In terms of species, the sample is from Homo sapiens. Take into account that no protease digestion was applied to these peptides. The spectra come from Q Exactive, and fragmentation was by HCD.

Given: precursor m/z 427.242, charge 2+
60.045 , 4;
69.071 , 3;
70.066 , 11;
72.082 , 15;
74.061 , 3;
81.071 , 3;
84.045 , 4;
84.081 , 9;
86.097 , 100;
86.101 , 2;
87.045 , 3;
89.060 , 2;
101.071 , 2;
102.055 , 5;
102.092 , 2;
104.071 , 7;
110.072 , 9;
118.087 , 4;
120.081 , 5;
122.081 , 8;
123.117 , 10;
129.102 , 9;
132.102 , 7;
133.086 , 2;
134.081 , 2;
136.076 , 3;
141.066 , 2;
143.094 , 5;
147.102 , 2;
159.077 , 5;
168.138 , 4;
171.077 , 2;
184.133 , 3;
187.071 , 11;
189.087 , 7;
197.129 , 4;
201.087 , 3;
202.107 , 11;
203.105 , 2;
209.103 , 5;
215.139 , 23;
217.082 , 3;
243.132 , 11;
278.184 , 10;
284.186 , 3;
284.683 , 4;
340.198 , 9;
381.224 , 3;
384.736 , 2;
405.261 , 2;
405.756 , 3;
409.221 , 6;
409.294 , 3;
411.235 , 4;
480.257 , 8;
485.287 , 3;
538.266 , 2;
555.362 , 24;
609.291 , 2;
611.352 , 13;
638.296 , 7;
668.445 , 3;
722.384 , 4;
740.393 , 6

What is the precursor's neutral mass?
The calculation (m/z − 1.00728) × 2 returns 852.469 Da.

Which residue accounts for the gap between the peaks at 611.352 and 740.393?
Difference 129.041, in line with glutamate (E) (residue mass 129.043).

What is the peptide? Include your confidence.
IESLAHAL
Probability correct: 99%
Also possible: none

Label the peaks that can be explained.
{"y1": 132.102, "y3": 340.198, "y4": 411.235, "y6": 611.352, "y7": 740.393, "b2": 243.132, "b7": 722.384, "a2": 215.139, "int. ES-CO": 189.087, "int. AH": 209.103, "int. ES": 217.082, "int. SLAH": 409.221, "imm S": 60.045, "imm E-H2O": 84.045, "imm L/I": 86.097, "imm E": 102.055, "imm H": 110.072}

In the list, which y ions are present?
y1, y3, y4, y6 and y7.

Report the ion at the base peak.
Peak at m/z 86.097, assigned imm L/I: the immonium ion of leucine or isoleucine.

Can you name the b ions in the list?
b2 and b7.